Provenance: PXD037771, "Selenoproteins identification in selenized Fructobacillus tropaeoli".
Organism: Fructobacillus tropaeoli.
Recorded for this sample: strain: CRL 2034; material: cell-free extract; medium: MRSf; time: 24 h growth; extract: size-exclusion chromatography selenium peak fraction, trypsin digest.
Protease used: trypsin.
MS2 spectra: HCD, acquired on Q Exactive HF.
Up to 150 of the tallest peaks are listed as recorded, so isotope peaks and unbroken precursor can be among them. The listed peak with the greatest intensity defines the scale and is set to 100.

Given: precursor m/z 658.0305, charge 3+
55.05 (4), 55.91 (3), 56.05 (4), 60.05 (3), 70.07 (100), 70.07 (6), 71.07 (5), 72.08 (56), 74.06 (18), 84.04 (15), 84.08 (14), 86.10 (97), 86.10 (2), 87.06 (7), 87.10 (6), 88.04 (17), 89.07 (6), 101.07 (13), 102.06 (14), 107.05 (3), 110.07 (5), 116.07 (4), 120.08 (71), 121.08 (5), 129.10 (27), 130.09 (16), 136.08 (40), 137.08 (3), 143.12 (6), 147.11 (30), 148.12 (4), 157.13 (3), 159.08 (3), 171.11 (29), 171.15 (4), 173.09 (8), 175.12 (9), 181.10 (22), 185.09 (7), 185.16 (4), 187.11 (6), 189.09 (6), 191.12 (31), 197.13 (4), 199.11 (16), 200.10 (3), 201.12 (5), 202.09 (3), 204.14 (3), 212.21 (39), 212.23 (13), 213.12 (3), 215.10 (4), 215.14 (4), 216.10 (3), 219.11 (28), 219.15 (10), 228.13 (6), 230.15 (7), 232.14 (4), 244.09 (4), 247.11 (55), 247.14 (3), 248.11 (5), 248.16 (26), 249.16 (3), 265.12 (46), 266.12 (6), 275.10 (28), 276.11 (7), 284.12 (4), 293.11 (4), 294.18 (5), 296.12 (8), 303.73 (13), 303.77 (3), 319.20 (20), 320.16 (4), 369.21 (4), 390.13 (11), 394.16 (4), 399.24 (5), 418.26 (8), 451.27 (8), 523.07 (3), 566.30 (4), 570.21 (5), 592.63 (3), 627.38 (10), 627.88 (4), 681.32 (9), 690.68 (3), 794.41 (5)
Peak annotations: 147.11 (y(1)+ +K); 74.06 (y(1)++); 248.16 (y(2)+ +T); 319.20 (y(3)+ +A); 418.26 (y(4)+ +V); 627.38 (y(11)++); 293.11 (b(2)+ +EY); 129.10 (y(1)-H2O+); 130.09 (y(1)-NH3+); 230.15 (y(2)-H2O+); 116.07 (y(2)-NH3++); 201.12 (y(4)-NH3++); 275.10 (b(2)-H2O+); 390.13 (b(3)-H2O+); 102.06 (a(1)+); 265.12 (a(2)+); 143.12 (internal VA-CO); 171.11 (internal VA); 173.09 (internal AT); 181.10 (internal PT-H2O); 197.13 (internal TI-H2O); 199.11 (internal PT); 215.14 (internal TI); 399.24 (internal LER); 70.07 (imm(P)); 72.08 (imm(V)); 84.04 (imm(E-H2O)); 84.08 (imm(K-NH3)); 86.10 (imm(L/I)); 88.04 (imm(D)); 101.07 (imm(Q)); 136.08 (imm(Y)); 71.07 (imm(P) isotope); 87.10 (imm(L/I) isotope); 137.08 (imm(Y) isotope); 148.12 (y(1)+ isotope); 249.16 (y(2)+ isotope); 266.12 (a(2)+ isotope); 276.11 (b(2)-H2O+ isotope); 627.88 (y(11)++ isotope)
Likeliest peptide: EYDPTILERPQIVVATK
Certainty: 90%
Monoisotopic mass: 1971.0677 Da; Share of listed intensity explained: 62%; Order not fixed by the main ion series: E1-Y2, D3-I6, L7-V13